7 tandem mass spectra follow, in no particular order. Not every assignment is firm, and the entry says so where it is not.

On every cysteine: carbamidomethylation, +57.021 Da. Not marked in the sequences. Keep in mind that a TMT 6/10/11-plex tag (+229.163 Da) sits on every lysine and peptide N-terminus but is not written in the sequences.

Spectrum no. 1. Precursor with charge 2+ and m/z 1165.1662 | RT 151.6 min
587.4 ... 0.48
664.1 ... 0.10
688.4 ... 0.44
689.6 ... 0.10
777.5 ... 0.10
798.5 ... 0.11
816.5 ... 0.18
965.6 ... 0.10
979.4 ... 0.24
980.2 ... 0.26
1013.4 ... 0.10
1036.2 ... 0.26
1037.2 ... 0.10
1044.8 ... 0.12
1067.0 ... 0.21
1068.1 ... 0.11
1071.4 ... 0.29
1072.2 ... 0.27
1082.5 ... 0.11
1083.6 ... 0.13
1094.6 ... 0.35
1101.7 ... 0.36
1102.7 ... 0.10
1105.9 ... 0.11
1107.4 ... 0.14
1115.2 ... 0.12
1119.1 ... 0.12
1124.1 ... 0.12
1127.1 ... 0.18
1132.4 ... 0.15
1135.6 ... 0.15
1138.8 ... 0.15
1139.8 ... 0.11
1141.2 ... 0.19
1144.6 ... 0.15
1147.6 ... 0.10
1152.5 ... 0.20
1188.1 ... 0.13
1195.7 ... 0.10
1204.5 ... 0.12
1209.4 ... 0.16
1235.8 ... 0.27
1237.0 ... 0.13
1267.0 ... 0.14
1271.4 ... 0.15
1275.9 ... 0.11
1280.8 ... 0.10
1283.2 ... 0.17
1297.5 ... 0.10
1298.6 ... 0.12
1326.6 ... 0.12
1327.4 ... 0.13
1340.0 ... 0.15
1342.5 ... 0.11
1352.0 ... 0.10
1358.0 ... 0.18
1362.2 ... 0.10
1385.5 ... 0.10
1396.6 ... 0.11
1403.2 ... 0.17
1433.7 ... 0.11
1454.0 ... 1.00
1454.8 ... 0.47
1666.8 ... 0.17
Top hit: NLIDYFVPFLPLEYK
P(correct): 0.60
Alternatives: KPSFQSGGRRRPPASSR (prob. 0.10)
Observed mass: 2328.318 Da
Fragment ions for the first candidate: 1094.6 -> b_7, 1235.8 -> y_8, 1138.8 -> y_7, 1237.0 -> y_8 isotope, 1139.8 -> y_7 isotope

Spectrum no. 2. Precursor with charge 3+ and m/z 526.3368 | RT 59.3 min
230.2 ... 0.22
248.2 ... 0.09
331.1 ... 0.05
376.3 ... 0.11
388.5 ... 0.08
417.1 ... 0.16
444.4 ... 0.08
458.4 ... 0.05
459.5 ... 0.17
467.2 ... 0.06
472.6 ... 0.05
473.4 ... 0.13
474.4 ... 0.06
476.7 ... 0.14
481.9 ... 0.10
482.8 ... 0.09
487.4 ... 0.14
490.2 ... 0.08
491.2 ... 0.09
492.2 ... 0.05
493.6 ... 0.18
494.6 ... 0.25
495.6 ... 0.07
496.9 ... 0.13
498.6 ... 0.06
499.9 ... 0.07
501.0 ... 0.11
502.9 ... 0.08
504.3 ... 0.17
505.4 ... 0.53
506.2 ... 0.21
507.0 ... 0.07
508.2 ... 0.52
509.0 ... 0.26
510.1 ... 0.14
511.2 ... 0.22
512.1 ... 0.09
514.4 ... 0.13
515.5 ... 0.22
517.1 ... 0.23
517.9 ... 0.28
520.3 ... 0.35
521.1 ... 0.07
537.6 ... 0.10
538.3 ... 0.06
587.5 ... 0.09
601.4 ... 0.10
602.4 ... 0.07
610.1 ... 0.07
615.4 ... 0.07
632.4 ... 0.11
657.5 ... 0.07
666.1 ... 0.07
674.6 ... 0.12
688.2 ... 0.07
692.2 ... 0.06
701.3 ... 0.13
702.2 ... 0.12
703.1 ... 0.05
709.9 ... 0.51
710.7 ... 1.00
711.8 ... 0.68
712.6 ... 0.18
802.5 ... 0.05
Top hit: KTSGLQQK
P(correct): 0.90
Theoretical neutral mass: 1575.9917 Da; Matched intensity: 14%; From protein: Mortality factor 4-like protein 1 (MORF4L1, Q9UBU8); Observed mass: 1575.989 Da
Fragment ions: 520.3 -> precursor-H2O+++, 504.3 -> y_2, 417.1 -> b_4++, 473.4 -> b_5++, 376.3 -> y_1, 632.4 -> y_3, 537.6 -> b_6++, 601.4 -> b_7++, 587.5 -> b_1, 615.4 -> y_3-NH3, 802.5 -> y_5

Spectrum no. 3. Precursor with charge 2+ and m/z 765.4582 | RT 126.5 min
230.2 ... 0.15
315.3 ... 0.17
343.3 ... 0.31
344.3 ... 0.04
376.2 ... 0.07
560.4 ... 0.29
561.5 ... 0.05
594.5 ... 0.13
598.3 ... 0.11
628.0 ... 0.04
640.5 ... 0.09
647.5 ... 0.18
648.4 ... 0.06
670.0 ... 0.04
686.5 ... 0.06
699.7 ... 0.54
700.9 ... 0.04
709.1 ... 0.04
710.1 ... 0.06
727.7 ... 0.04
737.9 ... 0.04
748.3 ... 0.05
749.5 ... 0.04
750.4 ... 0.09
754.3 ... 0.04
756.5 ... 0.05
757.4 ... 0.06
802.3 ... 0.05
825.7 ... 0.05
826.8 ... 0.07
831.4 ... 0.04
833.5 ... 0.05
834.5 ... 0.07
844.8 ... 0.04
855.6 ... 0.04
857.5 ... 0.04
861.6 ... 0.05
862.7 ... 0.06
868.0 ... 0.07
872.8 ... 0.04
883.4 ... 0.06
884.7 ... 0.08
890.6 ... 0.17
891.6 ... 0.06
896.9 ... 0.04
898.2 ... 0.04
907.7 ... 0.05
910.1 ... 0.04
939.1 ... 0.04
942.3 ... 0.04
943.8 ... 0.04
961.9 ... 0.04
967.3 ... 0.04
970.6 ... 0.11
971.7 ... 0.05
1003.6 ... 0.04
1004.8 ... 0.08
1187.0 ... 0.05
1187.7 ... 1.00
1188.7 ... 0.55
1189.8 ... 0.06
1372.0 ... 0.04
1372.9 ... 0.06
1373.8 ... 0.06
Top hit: IPSLGWSPSK
P(correct): 0.99
Theoretical neutral mass: 1528.9019 Da; Matched intensity: 54%; From protein: Protein AHNAK2 (AHNAK2, Q8IVF2); Observed mass: 1528.902 Da
Fragment ions: 1187.7 -> y_9, 1188.7 -> y_9 isotope, 343.3 -> b_1, 560.4 -> y_3, 647.5 -> y_4, 890.6 -> y_6, 315.3 -> a_1, 594.5 -> y_9++, 970.6 -> b_7, 640.5 -> b_4, 376.2 -> y_1, 648.4 -> y_4 isotope, 891.6 -> y_6 isotope, 833.5 -> y_5, 561.5 -> y_3 isotope, 971.7 -> b_7 isotope, 756.5 -> precursor-H2O++, 1003.6 -> y_7, 855.6 -> a_6

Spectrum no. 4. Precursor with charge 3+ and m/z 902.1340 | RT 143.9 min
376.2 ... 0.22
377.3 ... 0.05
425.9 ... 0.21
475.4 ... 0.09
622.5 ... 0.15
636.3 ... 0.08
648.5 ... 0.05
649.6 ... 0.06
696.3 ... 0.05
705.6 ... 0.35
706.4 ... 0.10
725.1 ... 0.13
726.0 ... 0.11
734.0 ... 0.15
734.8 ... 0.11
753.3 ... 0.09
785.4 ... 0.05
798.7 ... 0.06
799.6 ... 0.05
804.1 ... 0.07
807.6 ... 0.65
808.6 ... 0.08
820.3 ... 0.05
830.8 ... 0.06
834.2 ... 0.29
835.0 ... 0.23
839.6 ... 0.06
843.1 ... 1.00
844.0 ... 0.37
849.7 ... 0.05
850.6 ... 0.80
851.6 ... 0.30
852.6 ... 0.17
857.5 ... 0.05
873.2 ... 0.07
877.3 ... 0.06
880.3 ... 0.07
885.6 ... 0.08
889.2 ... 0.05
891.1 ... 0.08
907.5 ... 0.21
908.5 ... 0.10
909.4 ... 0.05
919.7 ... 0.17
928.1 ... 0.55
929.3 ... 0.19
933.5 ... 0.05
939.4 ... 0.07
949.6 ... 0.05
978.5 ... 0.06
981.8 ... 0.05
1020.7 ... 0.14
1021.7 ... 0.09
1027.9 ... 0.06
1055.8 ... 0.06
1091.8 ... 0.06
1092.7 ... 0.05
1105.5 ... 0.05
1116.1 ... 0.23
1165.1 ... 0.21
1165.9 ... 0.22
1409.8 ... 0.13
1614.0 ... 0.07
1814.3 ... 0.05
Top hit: FCVSDTENNLGFALGPMFVK
P(correct): 0.99
Theoretical neutral mass: 2703.3806 Da; Matched intensity: 63%; From protein: Endothelin-converting enzyme 1 (ECE1, P42892); Observed mass: 2703.380 Da
Fragment ions: 843.1 -> b_13++, 850.6 -> y_5, 807.6 -> b_12++, 928.1 -> b_15++, 705.6 -> b_10++, 851.6 -> y_5 isotope, 834.2 -> b_13-H2O++, 376.2 -> y_1, 1165.1 -> b_19++ or y_19++, 907.5 -> y_6, 425.9 -> y_5++, 734.0 -> b_11++, 622.5 -> y_3, 1020.7 -> y_7, 1409.8 -> b_10, 725.1 -> b_11-H2O++, 908.5 -> y_6 isotope, 706.4 -> b_4-NH3, 1021.7 -> y_7 isotope, 475.4 -> y_2, 636.3 -> b_3, 939.4 -> b_6, 1091.8 -> y_8, 1092.7 -> y_8 isotope, 648.5 -> y_10++

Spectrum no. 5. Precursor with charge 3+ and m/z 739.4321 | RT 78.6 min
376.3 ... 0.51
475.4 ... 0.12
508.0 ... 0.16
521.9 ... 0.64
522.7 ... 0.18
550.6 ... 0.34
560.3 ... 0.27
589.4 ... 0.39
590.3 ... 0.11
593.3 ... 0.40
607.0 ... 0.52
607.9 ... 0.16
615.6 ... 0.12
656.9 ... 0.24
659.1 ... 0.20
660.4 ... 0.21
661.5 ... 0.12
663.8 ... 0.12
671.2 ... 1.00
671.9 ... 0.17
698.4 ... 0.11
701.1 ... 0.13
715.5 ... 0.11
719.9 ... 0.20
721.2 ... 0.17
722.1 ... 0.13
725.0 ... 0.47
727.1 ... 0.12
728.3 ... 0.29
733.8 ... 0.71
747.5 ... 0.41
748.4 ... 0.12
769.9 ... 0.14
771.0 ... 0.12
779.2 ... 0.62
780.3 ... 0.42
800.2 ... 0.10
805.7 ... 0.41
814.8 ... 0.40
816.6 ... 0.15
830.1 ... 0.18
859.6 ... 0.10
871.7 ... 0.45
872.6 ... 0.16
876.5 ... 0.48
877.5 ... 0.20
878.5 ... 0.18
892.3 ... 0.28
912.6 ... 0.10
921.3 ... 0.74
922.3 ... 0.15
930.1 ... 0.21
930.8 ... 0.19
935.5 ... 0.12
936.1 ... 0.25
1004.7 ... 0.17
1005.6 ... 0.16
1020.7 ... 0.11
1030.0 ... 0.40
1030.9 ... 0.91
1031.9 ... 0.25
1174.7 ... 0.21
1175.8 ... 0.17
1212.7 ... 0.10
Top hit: QKTPEGLQESANVK
P(correct): 0.99
Theoretical neutral mass: 2215.2781 Da; Matched intensity: 54%; From protein: Microtubule-actin cross-linking factor 1, isoforms 1/2/3/4/5 (MACF1, Q9UPN3); Observed mass: 2215.274 Da
Fragment ions: 671.2 -> b_8++, 921.3 -> b_13++, 733.8 -> precursor-H2O+++, 521.9 -> b_5++, 779.2 -> b_10++, 607.0 -> b_7++, 376.3 -> y_1, 876.5 -> y_6, 871.7 -> b_12++, 805.7 -> b_11-H2O++, 747.5 -> y_5, 814.8 -> b_11++, 589.4 -> y_3, 1174.7 -> y_9, 930.1 -> y_13++, 660.4 -> y_4, 877.5 -> y_6 isotope, 1175.8 -> y_9 isotope, 1004.7 -> y_7, 816.6 -> b_3, 701.1 -> y_11++, 475.4 -> y_2, 748.4 -> y_5 isotope, 715.5 -> b_2, 698.4 -> b_2-NH3, 590.3 -> y_3 isotope, 1212.7 -> b_7, 859.6 -> y_6-NH3

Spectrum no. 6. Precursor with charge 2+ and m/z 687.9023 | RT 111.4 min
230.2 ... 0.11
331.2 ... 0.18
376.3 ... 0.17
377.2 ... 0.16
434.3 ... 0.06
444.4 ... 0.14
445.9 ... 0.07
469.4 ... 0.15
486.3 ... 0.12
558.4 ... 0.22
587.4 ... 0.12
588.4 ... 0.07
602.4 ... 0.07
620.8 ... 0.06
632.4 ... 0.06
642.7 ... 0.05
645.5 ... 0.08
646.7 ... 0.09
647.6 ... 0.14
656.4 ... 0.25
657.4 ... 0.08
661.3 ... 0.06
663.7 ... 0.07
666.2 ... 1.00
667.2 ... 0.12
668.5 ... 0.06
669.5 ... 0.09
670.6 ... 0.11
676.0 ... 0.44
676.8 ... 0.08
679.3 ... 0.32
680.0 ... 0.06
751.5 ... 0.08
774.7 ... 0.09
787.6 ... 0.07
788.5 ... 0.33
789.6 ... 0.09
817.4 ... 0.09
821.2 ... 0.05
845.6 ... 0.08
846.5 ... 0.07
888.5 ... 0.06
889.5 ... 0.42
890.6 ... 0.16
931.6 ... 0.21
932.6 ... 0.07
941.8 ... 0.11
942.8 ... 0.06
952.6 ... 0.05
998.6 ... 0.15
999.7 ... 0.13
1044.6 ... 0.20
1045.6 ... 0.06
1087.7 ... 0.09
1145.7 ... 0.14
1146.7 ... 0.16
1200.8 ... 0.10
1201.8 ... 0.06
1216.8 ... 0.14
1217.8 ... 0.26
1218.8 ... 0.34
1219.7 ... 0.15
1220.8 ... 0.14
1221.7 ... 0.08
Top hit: TLNMVTPTLR
P(correct): 0.99
Theoretical neutral mass: 1373.7904 Da; Matched intensity: 36%; From protein: Receptor-type tyrosine-protein phosphatase mu (PTPRM, P28827); Observed mass: 1373.790 Da
Fragment ions: 889.5 -> b_6, 788.5 -> b_5, 679.3 -> precursor-H2O++, 558.4 -> b_3, 931.6 -> y_8, 1044.6 -> y_9, 331.2 -> b_1, 890.6 -> b_6 isotope, 469.4 -> y_4-NH3, 444.4 -> b_2, 587.4 -> y_5, 486.3 -> y_4, 1200.8 -> b_9, 789.6 -> b_5 isotope, 817.4 -> y_7, 669.5 -> y_6-NH3, 1087.7 -> b_8, 932.6 -> y_8 isotope, 1045.6 -> y_9 isotope, 1201.8 -> b_9 isotope, 668.5 -> y_6-H2O

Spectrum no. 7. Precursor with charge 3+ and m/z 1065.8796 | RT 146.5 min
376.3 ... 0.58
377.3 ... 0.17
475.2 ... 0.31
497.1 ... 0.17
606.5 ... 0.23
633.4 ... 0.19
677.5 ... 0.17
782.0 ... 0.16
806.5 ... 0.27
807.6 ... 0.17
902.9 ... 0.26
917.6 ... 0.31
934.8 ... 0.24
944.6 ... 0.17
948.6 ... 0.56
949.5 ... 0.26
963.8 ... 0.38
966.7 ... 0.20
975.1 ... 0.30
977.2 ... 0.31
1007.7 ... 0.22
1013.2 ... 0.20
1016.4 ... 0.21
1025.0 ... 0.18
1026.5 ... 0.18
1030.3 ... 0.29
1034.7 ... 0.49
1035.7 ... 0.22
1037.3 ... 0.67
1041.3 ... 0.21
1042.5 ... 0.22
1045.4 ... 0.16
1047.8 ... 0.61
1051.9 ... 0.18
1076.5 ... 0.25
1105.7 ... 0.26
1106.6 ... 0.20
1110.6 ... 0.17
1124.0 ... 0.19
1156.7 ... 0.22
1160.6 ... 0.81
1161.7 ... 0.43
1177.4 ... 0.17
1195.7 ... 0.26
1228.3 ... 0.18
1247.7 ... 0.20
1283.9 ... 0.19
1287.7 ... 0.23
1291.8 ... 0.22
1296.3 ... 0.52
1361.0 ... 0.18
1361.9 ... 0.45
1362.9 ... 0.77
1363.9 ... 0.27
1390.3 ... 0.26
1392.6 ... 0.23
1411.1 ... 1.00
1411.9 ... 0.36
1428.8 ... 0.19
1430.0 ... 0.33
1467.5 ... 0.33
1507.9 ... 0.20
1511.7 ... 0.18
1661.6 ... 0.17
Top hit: NEIQSFLVSDPENTTWADIEAMVK
P(correct): 0.99
Theoretical neutral mass: 3194.6211 Da; Matched intensity: 46%; From protein: Next to BRCA1 gene 1 protein (NBR1, Q14596); Observed mass: 3194.617 Da
Fragment ions: 1411.1 -> b_23++, 1160.6 -> b_8, 1037.3 -> b_16-H2O++, 376.3 -> y_1, 948.6 -> b_6, 1034.7 -> y_7, 1161.7 -> b_8 isotope, 917.6 -> y_14++, 475.2 -> y_2, 975.1 -> y_15++, 806.5 -> y_5, 902.9 -> b_14++, 1105.7 -> y_8, 949.5 -> b_6 isotope, 1195.7 -> b_19++, 1392.6 -> y_10, 606.5 -> y_3, 1035.7 -> y_7 isotope, 1291.8 -> y_9, 1106.6 -> y_8 isotope, 1247.7 -> b_9, 1361.0 -> b_22++, 677.5 -> y_4, 807.6 -> y_5 isotope, 377.3 -> y_1 isotope

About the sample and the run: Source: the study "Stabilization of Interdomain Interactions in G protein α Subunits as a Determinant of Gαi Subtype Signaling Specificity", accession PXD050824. Sample organism: Homo sapiens. Digested with trypsin. Fragmentation by CID; spectra measured on Orbitrap Fusion. Fragment masses are of low resolution, good to about 0.5 m/z.